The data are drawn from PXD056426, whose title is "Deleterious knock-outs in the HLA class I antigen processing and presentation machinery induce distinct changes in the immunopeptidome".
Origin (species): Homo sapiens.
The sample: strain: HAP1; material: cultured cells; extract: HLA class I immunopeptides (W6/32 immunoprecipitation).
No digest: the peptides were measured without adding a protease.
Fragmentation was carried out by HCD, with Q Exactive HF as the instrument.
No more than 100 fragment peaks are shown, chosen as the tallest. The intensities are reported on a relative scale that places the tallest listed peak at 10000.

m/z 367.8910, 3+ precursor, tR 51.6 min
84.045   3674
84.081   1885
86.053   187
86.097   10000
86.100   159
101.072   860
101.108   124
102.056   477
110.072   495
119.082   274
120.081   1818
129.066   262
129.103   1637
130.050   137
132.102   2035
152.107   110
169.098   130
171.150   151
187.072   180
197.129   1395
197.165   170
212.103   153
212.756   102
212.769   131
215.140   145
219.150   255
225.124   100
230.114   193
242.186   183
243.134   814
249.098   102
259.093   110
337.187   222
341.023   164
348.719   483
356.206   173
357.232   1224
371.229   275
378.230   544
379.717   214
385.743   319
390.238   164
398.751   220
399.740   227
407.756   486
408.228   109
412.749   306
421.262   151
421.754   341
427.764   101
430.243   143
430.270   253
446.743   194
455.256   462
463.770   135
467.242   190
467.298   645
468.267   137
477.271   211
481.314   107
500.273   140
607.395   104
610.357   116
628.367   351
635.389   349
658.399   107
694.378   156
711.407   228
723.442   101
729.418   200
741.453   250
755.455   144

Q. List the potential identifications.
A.
* KLKEEITQL: 0.90
* KIKEEITQL: 0.05
The I/L forms fit the peaks equally well.

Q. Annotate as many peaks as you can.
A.
- 132.102: y1
- 242.186: b2
- 628.367: b5
- 741.453: b6
- 371.229: b6++
- 421.754: b7++
- 243.134: y2-NH3
- 481.314: b4-H2O
- 610.357: b5-H2O
- 723.442: b6-H2O
- 412.749: b7-H2O++
- 477.271: b8-NH3++
- 101.108: a1
- 500.273: internal-LKEE
- 84.045: E-H2O immonium
- 84.081: K-NH3 immonium
- 86.097: L/I immonium
- 101.072: Q immonium
- 102.056: E immonium